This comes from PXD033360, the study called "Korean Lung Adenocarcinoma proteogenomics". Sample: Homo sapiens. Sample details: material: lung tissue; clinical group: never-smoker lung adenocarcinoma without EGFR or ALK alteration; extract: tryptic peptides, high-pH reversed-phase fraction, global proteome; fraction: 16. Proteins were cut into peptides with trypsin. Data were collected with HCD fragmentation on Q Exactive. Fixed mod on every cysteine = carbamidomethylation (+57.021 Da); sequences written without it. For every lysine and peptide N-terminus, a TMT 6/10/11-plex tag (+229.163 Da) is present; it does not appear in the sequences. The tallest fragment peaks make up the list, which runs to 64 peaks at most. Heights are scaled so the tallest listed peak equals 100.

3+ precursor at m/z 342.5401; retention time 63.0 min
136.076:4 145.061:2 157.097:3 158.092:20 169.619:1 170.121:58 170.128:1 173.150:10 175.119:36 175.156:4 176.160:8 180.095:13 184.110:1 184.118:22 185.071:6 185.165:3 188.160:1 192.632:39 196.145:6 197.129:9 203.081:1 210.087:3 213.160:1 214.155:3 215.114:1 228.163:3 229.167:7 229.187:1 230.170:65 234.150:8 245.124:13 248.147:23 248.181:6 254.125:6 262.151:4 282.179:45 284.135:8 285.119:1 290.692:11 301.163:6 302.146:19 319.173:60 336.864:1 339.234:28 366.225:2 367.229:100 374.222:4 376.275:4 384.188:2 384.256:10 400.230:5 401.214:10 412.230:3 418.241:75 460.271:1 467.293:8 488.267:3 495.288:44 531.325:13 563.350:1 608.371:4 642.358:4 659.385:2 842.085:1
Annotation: 175.119 y1+ +R, 262.151 y2+ +S, 319.173 y3+ +G, 418.241 y4+ +V, 531.325 y5+ +I, 659.385 y6+ +Q, 367.229 b1+ +H, 184.118 b1++, 495.288 b2+ +Q, 248.147 b2++, 608.371 b3+ +I, 158.092 y1-NH3+, 245.124 y2-NH3+, 301.163 y3-H2O+, 302.146 y3-NH3+, 400.230 y4-H2O+, 401.214 y4-NH3+, 642.358 y6-NH3+, 374.222 b5-NH3++, 339.234 a1+, 467.293 a2+, 336.864 precursor-NH3+++, 145.061 GS internal, 157.097 VG internal, 185.165 IV-CO internal, 213.160 IV internal, 230.170 intact tag
Sequences that fit:
1. HQIVGSR (confidence 99%)
PTMs: only the fixed ones
Theoretical neutral mass: 1024.5981 Da
Explained intensity: 66%
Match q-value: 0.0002
Organism: Homo sapiens